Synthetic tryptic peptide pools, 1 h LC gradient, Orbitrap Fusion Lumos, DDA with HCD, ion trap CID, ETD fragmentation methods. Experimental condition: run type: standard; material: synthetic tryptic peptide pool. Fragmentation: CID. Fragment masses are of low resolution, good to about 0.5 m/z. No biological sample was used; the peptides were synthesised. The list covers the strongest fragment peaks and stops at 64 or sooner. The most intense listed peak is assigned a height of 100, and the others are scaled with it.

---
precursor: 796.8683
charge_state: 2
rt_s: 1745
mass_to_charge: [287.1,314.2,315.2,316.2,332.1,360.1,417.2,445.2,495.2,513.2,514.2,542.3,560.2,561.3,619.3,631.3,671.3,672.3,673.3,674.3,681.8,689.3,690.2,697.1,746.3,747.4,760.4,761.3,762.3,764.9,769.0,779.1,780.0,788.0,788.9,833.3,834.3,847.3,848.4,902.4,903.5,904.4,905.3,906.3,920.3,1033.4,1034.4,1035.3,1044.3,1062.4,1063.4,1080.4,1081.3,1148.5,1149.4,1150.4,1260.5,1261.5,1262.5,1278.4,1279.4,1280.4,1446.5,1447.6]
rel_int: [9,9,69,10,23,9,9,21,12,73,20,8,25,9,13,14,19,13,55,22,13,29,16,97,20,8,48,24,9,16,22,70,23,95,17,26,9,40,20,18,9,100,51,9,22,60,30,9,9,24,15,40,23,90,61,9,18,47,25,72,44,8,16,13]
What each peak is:
315.2	y3
513.2	y5
673.3	y6
760.4	y7
847.3	y8
904.4	y9
1033.4	y10
1148.5	y11
1261.5	y12
631.3	y12^2+
697.1	y13^2+
332.1	b3
445.2	b4
560.2	b5
689.3	b6
746.3	b7
833.3	b8
920.3	b9
1080.4	b10
1278.4	b12
1446.5	b14
495.2	y5-H2O
314.2	b3-H2O
542.3	b5-H2O
671.3	b6-H2O
902.4	b9-H2O
1062.4	b10-H2O
1260.5	b12-H2O
417.2	a4
788.0	precursor-H2O^2+
514.2	y5 iso1
561.3	b5 iso1
674.3	y6 iso1
690.2	b6 iso1
747.4	b7 iso1
761.3	y7 iso1
834.3	b8 iso1
848.4	y8 iso1
903.5	b9-H2O iso1
905.3	y9 iso1
1034.4	y10 iso1
1063.4	b10-H2O iso1
1081.3	b10 iso1
1149.4	y11 iso1
1262.5	y12 iso1
1279.4	b12 iso1
1447.6	b14 iso1
Call: SLMLDEGSSC(cam)PTPAK
Reliability: 99%
Intensity explained: 86%; Bonds covered: 11 of 14; Precursor neutral mass: 1591.722 Da; Order not fixed by the main ion series: S1-L2, P11-T12, P13-A14